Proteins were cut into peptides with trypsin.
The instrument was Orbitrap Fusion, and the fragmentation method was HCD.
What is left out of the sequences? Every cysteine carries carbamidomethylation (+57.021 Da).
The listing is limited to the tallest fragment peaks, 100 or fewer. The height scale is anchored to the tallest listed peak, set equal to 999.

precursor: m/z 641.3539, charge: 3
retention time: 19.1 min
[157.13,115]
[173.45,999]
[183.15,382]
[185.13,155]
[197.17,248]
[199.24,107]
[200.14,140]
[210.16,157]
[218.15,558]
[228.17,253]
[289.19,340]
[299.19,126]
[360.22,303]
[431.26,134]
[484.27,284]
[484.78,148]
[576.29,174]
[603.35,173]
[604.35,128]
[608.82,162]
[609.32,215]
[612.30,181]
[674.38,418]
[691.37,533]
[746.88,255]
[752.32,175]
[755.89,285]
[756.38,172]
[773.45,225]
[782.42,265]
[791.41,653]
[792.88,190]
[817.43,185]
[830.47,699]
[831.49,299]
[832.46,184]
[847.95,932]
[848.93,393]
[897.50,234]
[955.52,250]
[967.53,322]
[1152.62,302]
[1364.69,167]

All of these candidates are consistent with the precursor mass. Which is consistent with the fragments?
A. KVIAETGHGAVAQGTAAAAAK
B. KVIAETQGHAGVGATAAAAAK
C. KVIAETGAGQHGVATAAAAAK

C, that is, KVIAETGAGQHGVATAAAAAK. How many b and y ions match? 11 for A, 14 for B and 18 for C.

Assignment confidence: confident, 99%
Matched peaks: 218.15 is y2, 289.19 is y3, 360.22 is y4, 431.26 is y5, 603.35 is y7, 674.38 is y8, 773.45 is y9, 830.47 is y10, 967.53 is y11, 484.27 is y11++, 1152.62 is y13, 691.37 is y16++, 755.89 is y17++, 791.41 is y18++, 847.95 is y19++, 228.17 is b2, 955.52 is b10, 817.43 is b18++, 200.14 is y2-H2O, 1364.69 is y16-NH3, 746.88 is y17-H2O++, 210.16 is b2-H2O, 157.13 is internal-IA-CO, 185.13 is internal-IA